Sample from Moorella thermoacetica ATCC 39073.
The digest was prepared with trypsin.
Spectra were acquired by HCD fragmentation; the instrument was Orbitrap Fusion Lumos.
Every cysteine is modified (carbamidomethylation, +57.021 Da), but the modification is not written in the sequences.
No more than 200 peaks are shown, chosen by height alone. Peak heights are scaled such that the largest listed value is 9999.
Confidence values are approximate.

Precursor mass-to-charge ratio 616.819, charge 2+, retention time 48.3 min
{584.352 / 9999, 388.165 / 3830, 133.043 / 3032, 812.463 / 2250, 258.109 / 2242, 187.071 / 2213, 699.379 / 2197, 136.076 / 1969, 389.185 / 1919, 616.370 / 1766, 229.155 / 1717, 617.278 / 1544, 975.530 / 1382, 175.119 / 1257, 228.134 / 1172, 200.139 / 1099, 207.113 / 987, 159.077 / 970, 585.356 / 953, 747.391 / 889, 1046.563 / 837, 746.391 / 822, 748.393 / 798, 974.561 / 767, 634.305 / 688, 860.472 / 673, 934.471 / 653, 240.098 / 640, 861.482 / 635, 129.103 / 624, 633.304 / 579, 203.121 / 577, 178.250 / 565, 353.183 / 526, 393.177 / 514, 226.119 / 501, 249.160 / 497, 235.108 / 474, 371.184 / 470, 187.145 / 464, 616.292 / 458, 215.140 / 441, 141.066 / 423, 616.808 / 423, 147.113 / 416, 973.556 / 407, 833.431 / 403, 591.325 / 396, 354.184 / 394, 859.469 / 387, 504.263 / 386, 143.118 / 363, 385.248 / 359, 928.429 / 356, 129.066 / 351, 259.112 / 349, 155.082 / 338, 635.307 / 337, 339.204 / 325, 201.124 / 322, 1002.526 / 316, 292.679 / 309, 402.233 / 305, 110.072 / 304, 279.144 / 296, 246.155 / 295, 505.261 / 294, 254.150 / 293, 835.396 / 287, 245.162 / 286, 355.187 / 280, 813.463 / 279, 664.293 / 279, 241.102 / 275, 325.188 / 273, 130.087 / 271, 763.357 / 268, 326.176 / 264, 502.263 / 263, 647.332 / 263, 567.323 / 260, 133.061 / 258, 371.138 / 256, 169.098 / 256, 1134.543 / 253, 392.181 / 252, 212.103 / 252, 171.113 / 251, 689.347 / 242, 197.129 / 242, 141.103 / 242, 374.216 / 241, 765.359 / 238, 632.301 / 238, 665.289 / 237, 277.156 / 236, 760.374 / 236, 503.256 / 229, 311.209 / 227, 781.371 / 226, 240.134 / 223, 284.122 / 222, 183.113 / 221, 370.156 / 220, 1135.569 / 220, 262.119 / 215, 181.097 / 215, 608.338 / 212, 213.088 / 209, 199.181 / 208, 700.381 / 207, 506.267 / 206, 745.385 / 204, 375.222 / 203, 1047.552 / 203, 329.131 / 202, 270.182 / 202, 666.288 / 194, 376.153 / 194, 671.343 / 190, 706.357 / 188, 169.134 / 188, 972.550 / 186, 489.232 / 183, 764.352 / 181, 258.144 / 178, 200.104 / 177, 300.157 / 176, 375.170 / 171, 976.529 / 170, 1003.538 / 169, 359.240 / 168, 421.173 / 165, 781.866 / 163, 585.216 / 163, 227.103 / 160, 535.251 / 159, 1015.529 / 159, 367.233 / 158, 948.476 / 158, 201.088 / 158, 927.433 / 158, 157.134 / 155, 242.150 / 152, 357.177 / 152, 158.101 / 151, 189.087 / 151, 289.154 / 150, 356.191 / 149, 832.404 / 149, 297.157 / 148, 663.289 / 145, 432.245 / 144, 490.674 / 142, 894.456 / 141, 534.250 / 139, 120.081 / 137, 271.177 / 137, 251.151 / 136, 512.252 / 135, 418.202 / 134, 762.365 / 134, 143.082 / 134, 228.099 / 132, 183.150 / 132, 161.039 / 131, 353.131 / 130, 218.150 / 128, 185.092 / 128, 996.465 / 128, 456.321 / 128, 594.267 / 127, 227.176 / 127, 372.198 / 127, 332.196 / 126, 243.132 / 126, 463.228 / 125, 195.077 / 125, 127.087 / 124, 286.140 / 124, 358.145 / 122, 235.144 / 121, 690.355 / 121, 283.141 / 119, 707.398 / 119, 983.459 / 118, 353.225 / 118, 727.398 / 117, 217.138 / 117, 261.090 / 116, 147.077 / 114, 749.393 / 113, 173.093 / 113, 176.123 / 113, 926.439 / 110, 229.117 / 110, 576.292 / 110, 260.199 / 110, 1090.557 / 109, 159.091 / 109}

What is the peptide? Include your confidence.
GEAYLDPQIAR (0.99)

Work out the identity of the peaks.
y1 +R (175.119), y2 +A (246.155), y3 +I (359.240), y5 +PQ (584.352), y5²⁺ (292.679), y6 +D (699.379), y7 +L (812.463), y8 +Y (975.530), y9 +A (1046.563), b2 +GE (187.071), b3 +A (258.109), b4 +Y (421.173), y5-NH3 (567.323), b3-H2O (240.098), a2 (159.077), a4 (393.177), PQI internal (339.204), YLD internal (392.181), YLDP internal (489.232), immonium Y (136.076), y1 M+1 (176.123), b3 M+1 (259.112), y5 M+1 (585.356), y6 M+1 (700.381), y7 M+1 (813.463), y8 M+1 (976.529)
Likely interfering peptide: AAGVTSVAAGWSR (2+, m/z 616.82): b2 (143.082), b3 (200.104), y5 (576.292), y7 (746.391), y8 (833.431), y9 (934.471)